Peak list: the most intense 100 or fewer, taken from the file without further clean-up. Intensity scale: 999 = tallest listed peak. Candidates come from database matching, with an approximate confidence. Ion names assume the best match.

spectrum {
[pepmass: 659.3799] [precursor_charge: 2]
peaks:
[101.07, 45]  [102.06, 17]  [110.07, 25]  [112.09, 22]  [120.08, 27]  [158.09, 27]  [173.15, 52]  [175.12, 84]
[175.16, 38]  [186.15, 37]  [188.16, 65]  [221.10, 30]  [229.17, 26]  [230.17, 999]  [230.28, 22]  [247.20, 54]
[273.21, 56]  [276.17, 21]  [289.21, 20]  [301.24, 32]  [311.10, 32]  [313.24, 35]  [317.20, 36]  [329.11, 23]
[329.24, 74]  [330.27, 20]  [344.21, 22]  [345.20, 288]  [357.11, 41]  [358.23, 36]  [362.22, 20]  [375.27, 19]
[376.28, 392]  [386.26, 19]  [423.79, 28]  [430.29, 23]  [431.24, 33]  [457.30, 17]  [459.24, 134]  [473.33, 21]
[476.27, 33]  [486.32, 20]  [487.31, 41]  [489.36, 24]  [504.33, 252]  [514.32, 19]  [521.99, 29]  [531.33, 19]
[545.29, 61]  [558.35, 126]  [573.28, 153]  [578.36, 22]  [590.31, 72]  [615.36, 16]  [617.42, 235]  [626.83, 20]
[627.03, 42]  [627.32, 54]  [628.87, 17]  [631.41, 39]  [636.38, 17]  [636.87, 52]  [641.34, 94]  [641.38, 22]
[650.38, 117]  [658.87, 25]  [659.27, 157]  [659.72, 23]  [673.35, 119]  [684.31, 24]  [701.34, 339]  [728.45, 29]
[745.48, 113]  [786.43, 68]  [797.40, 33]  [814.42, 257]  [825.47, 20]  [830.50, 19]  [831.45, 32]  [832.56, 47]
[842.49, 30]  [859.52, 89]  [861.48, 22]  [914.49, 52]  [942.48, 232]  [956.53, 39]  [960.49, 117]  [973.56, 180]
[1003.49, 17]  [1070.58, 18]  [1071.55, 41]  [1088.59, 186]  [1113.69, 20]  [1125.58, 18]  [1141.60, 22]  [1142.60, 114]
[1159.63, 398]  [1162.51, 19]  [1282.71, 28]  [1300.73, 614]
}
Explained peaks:
- 101.07: imm(Q)
- 230.17: cleaved tag
- 317.20: a1
- 345.20: b1
- 376.28: y1
- 431.24: a2
- 459.24: b2
- 486.32: y2-H2O
- 487.31: y2-NH3
- 504.33: y2
- 545.29: a3
- 573.28: b3
- 617.42: y3
- 650.38: p-H2O++
- 673.35: a4
- 684.31: b4-NH3
- 701.34: b4
- 728.45: y4-NH3
- 745.48: y4
- 786.43: a5
- 797.40: b5-NH3
- 814.42: b5
- 842.49: y5-NH3
- 859.52: y5
- 914.49: a6
- 942.48: b6
- 956.53: y6-NH3
- 973.56: y6
Sequence: (+229.16)-DNNQLQK(+229.16)
Confidence: 99%
Lower-ranked matches: none
Monoisotopic mass: 1316.7454 Da | Error: -0.1 ppm | Intensity explained: 54% | Bonds covered: 6 of 6 | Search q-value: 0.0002 | Precursor neutral mass: 1316.745 Da

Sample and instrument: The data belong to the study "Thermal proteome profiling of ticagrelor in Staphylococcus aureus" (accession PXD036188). The sample was sourced from Staphylococcus aureus. Sample details: tmt mix: ticagrelor doses and temperatures (2D thermal proteome profiling). The peptides result from digestion with trypsin. Source instrument: Q Exactive.